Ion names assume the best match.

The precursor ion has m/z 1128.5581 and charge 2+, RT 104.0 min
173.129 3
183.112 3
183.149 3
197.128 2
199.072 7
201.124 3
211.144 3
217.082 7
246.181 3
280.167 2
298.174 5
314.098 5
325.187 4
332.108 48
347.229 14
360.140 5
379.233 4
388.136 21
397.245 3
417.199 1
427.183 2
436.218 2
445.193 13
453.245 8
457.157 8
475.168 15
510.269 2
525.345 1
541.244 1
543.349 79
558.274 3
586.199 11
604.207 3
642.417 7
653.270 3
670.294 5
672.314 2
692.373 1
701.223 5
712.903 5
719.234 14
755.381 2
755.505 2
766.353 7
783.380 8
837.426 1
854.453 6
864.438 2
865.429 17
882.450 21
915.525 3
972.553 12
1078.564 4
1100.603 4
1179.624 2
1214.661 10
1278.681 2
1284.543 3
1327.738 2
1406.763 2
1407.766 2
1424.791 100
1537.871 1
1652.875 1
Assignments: 246.181 = y_2 +VK | 347.229 = y_3 +T | 543.349 = y_5 +PV | 642.417 = y_6 +V | 755.505 = y_7 +L | 915.525 = y_8 +C[Carbamidomethyl] | 972.553 = y_9 +G | 1100.603 = y_10 +Q | 1214.661 = y_11 +N | 1327.738 = y_12 +L | 1424.791 = y_13 +P | 712.903 = y_13++ | 1537.871 = y_14 +I | 1652.875 = y_15 +D | 388.136 = b_3 +C[Pyro-carbamidomethyl]MI | 475.168 = b_4 +S | 604.207 = b_5 +E | 719.234 = b_6 +D | 1284.543 = b_11 | 525.345 = y_5-H2O | 1406.763 = y_13-H2O | 1407.766 = y_13-NH3 | 457.157 = b_4-H2O | 586.199 = b_5-H2O | 701.223 = b_6-H2O | 360.140 = a_3 | 173.129 = int(IS-CO) | 183.112 = int(IS-H2O) | 183.149 = int(IP-CO) | 197.128 = int(VP) | 199.072 = int(SE-H2O) | 201.124 = int(IS) | 211.144 = int(IP) | 217.082 = int(SE) | 280.167 = int(PVT-H2O) | 298.174 = int(PVT) | 314.098 = int(SED-H2O) | 325.187 = int(PLN) | 332.108 = int(SED) | 397.245 = int(VPVT) | 445.193 = int(ISED) | 453.245 = int(PLNQ) | 510.269 = int(PLNQG) | 670.294 = int(PLNQGC[Carbamidomethyl])
What it could be:
1. C[Pyro-carbamidomethyl]MISEDIPLNQGC[Carbamidomethyl]LVPVTVK (0.70)

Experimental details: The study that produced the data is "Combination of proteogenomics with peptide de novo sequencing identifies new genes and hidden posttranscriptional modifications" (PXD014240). The sample analysed here came from Sordaria macrospora. Experimental condition: strain: R19027 (wild type); genotype: wild type; genome: PRJNA391581; material: mycelium; time: 7 days; medium: BMM liquid medium; method: trypsin digestion, pH 8. The peptides come from proteins digested with trypsin.